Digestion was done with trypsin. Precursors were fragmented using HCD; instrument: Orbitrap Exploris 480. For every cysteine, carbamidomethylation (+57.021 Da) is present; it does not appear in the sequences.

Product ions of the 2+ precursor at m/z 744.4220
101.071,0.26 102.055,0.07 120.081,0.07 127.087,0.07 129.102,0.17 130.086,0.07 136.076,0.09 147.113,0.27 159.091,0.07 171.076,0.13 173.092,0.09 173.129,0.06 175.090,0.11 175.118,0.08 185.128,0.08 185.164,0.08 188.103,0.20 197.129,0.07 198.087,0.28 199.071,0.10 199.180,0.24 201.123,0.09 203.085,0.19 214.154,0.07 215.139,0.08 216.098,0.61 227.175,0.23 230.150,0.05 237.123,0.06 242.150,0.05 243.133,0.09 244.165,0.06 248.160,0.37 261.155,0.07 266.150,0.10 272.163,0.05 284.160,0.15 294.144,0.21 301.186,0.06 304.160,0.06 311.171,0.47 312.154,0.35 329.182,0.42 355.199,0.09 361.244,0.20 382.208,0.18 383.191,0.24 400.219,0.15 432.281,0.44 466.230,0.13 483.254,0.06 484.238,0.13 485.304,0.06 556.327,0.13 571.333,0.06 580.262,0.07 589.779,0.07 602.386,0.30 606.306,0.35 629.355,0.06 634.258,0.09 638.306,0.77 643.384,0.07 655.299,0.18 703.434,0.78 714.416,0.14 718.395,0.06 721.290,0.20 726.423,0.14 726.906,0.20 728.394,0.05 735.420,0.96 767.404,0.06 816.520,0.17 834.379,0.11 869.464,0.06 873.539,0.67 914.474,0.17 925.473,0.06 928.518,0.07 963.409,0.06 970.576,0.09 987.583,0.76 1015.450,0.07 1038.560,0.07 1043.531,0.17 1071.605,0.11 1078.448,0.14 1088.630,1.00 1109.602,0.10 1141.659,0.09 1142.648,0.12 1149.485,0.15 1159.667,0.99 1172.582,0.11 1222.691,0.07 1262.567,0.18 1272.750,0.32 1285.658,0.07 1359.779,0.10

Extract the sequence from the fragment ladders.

For the precursor at m/z 744.4220 in charge state 2+, the neutral mass is 1486.829 Da.

y ladder as read from the C-terminus, with water plus a proton (19.018) as the base:
y1 147.113: +128.095 = K
y2 248.160: +101.047 = T
y3 361.244: +113.084 = L/I
y4 432.281: +71.037 = A
y6 602.386: +170.105 = maybe A + V, or G + L/I; order not shown
y7 703.434: +101.048 = T
y8 816.520: +113.086 = L/I
y9 873.539: +57.019 = G
y10 987.583: +114.044 = N
y11 1088.630: +101.047 = T
y12 1159.667: +71.037 = A
y13 1272.750: +113.083 = L/I
y14 1359.779: +87.029 = S
Remaining mass between the last y ion and MH+: 128.06 = Q

b fragments, read from the N-terminus, starting with one proton (1.007):
b2 216.098: +215.091 = maybe N + T, or Q + S; order not shown
b3 329.182: +113.084 = L/I
b4 400.219: +71.037 = A

These singly charged ions give only part of the sequence: QSLATNGLT(170.105 Da)ALTK. Leu and Ile weigh the same, so both are written L.

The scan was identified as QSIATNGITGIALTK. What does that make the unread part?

170.105 = GI (calculated 170.106)
The peptide's calculated mass is 1486.836 Da.

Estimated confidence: 99%
Peak assignments: a1 = 101.071; y1-H2O = 129.102; y1-NH3 = 130.086; y1 = 147.113; internal AT = 173.092; internal SI-CO = 173.129; internal IA = 185.128; a2 = 188.103; internal IT-H2O = 197.129; b2-H2O = 198.087; b2-NH3 = 199.071; internal SI = 201.123; internal IT = 215.139; b2 = 216.098; y2-H2O = 230.150; internal GIA = 242.150; y2 = 248.160; a3 = 301.186; b3-H2O = 311.171; b3-NH3 = 312.154; b3 = 329.182; y3 = 361.244; b4-H2O = 382.208; b4-NH3 = 383.191; b4 = 400.219; y4 = 432.281; b5-H2O = 483.254; b5-NH3 = 484.238; y12-H2O²⁺ = 571.333; y6 = 602.386; b7-NH3 = 655.299; y7 = 703.434; precursor-H2O²⁺ = 735.420; b8-H2O = 767.404; y8 = 816.520; y9 = 873.539; b10-H2O = 925.473; y10 = 987.583; b11-H2O = 1038.560; y11-NH3 = 1071.605; y11 = 1088.630; b12-H2O = 1109.602; y12-H2O = 1141.659; y12-NH3 = 1142.648; y12 = 1159.667; y13 = 1272.750; y14 = 1359.779
Apparently also in the isolation window: IILADEISPDSCR, 2+, precursor 744.87. Ions: y1 = 175.118; b2 = 227.175; y5 = 634.258; y6 = 721.290; y7 = 834.379; y9 = 1078.448; y10 = 1149.485; y11 = 1262.567